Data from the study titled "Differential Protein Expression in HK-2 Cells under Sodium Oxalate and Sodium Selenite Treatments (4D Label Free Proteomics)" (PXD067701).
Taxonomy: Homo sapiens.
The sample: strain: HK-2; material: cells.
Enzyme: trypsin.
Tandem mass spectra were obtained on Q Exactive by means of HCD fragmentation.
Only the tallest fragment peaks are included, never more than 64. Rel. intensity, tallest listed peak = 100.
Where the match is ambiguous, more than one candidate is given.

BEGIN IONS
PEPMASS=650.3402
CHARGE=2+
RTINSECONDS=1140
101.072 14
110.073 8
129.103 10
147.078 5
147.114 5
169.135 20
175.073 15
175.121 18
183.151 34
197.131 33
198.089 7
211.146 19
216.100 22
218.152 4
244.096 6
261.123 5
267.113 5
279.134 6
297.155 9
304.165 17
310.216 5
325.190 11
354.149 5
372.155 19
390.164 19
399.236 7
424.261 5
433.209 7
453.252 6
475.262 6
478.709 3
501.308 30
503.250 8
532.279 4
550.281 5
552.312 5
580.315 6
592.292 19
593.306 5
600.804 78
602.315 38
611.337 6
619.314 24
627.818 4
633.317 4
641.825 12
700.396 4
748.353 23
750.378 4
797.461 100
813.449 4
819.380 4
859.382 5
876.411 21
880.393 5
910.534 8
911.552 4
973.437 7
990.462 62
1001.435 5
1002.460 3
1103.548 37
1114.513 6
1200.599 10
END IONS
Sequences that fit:
1. VPLNQESVEER: 0.99
Modified residues: none | Theoretical neutral mass: 1298.6466 Da | Explained intensity: 56% | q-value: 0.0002 | Cleavage: one end was not made by the enzyme | Order not fixed by the main ion series: none
Fragment matches: imm(Q) (101.072) | a2 (169.135) | y1 (175.121) | int(PL-CO) (183.151) | b2 (197.131) | int(PL) (211.146) | y2 (304.165) | b3 (310.216) | int(PLN) (325.190) | int(NQE) (372.155) | b4 (424.261) | y3 (433.209) | int(PLNQ) (453.252) | y4 (532.279) | y10-NH3 2+ (592.292) | y10 2+ (600.804) | y5 (619.314) | prec-NH3 2+ (641.825) | y6 (748.353) | y7-NH3 (859.382) | y7 (876.411) | y8-NH3 (973.437) | y8 (990.462) | y9 (1103.548) | y10 (1200.599)